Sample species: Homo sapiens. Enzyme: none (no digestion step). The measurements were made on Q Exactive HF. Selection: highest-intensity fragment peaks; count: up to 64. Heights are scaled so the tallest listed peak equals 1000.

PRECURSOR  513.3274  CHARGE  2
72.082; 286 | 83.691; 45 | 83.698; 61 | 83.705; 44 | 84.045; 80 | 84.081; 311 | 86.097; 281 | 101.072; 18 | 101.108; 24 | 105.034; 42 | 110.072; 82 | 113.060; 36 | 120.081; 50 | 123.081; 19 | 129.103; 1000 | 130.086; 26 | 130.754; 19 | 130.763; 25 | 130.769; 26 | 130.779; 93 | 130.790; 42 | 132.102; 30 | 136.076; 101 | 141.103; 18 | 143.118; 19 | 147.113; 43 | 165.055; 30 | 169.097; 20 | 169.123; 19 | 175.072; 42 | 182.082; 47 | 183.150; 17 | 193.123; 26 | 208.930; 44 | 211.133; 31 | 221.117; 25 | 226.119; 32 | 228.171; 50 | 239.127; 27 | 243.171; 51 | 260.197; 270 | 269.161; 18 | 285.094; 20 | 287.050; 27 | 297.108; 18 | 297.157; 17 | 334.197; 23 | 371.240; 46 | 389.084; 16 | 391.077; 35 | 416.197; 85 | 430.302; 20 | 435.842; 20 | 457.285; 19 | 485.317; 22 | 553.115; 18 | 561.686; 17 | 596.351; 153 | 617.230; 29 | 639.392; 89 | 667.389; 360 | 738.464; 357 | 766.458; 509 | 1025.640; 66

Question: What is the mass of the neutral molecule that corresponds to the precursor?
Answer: The neutral mass is 1024.640 Da, from (m/z − 1.00728) × 2.

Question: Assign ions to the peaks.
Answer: 132.102 y1; 260.197 y2; 430.302 y4; 371.240 b3; 596.351 b5; 667.389 b6; 334.197 b6^2; 766.458 b7; 243.171 y2-17; 639.392 a6; 738.464 a7; 1025.640 precursor; 226.119 internal PQ; 228.171 internal VK; 297.157 internal PQA; 72.082 imm V; 84.045 imm Q-17; 84.081 imm K-17; 86.097 imm L/I; 101.072 imm Q; 101.108 imm K

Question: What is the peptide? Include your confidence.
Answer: RLTPQAVKI (confidence 0.99)

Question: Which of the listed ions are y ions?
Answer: y1, y2 and y4.